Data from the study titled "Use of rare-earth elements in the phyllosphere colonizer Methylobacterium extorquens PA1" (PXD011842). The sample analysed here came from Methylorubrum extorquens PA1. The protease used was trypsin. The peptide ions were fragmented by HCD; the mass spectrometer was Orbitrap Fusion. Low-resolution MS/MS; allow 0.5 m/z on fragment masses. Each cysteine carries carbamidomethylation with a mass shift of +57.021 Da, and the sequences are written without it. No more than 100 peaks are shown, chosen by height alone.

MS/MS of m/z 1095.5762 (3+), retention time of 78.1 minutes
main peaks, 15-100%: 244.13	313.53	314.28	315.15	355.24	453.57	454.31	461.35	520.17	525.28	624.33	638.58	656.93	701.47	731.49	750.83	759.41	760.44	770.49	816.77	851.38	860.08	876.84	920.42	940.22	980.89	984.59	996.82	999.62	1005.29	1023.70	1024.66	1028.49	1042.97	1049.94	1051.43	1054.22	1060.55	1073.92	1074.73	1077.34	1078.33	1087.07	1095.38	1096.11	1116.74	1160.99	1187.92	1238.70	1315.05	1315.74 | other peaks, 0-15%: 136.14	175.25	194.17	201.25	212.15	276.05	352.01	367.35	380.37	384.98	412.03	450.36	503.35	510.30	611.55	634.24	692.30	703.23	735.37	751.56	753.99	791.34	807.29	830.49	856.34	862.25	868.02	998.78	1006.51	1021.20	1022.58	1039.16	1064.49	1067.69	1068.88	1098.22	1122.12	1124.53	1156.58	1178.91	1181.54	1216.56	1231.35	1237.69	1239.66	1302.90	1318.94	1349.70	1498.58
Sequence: TVIATGLPASPGAAVGEIVFN(deam)SEEAEAAKKAER
Reliability: doubtful
Close rivals: TVIATGLPASPGAAVGEIVFNSEEAEAAKKAER at M+1 (doubtful)
Precursor neutral mass: 3283.707 Da
Fragment matches, assuming the first: y(1) (175.25); y(4) (503.35); y(23)^2 (1187.92); y(24)^2 (1231.35); y(26)^2 (1315.05); b(2) (201.25); b(3) (314.28); b(24)^2 (1156.58); b(6)-H2O (525.28)